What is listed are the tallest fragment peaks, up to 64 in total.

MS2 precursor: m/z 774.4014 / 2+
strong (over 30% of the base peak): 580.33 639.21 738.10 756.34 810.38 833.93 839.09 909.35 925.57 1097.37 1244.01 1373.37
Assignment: (ac)-ADIALLVTEEFER
P(correct): 99%
Molecular formula: C69H110N16O24
Precursor error: +0.2 ppm
Protein match: Os03g0172100 protein (Os03g0172100, A0A8J8Y4G6)
Organism: Oryza sativa
Observed mass: 1546.788 Da
Residues whose order the peaks leave open: A1-L6, F11-E12
Annotation: 580.33 = y(4), 639.21 = b(6), 738.10 = b(7), 810.38 = y(6), 839.09 = b(8), 909.35 = y(7), 1097.37 = b(10), 1373.37 = b(12)

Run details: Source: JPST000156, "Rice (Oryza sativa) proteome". Source organism: Oryza sativa. Tryptic digests of cultured rice cell proteins, optionally fractionated by SCX or IEF; nanoLC-MS/MS on an LTQ Orbitrap hybrid ion trap-orbitrap. Recorded for this sample: material: undifferentiated cultured cells; extract: tryptic digest. Protease: trypsin. Tandem mass spectra were obtained on LTQ Orbitrap. Low-resolution MS/MS; allow 0.5 m/z on fragment masses.